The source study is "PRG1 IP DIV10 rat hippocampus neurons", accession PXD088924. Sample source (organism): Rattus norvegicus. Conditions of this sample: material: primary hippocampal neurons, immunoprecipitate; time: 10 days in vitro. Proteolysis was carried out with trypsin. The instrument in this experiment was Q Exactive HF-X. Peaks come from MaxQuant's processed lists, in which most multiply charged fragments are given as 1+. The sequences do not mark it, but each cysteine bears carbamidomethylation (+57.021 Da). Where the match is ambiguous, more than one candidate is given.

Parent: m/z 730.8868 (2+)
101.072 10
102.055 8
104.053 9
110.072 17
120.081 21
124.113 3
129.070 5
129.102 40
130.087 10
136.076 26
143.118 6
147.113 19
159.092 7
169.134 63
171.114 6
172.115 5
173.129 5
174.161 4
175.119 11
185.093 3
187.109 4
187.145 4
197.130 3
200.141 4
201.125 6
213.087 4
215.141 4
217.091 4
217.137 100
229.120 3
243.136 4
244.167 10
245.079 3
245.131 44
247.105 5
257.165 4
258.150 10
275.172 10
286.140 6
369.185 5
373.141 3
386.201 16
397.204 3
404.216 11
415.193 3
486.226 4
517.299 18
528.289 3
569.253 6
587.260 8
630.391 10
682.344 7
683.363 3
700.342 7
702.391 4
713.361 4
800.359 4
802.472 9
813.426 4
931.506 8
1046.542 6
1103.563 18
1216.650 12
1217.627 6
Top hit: IMLGDEATLLEQK (confident)
Mods: none; Chemical formula: C63H109N15O22S; Matched intensity: 57%; Precursor neutral mass: 1459.759 Da
Annotated peaks: 217.137 = a2, 245.131 = b2, 129.102 = y1-H2O, 147.113 = y1, 1103.563 = y10, 517.299 = y4, 386.201 = y3-H2O, 1216.650 = y11, 404.216 = y3, 130.087 = y1-NH3, 101.072 = imm(Q), 275.172 = y2, 630.391 = y5, 104.053 = imm(M), 802.472 = y7, 102.055 = imm(E), 931.506 = y8, 286.140 = LGD internal, 1046.542 = y9, 143.118 = LG-CO internal, 171.114 = LG internal, 187.145 = TL-CO internal, 215.141 = TL internal, 243.136 = LE internal, 197.130 = TL-H2O internal, 245.079 = DE internal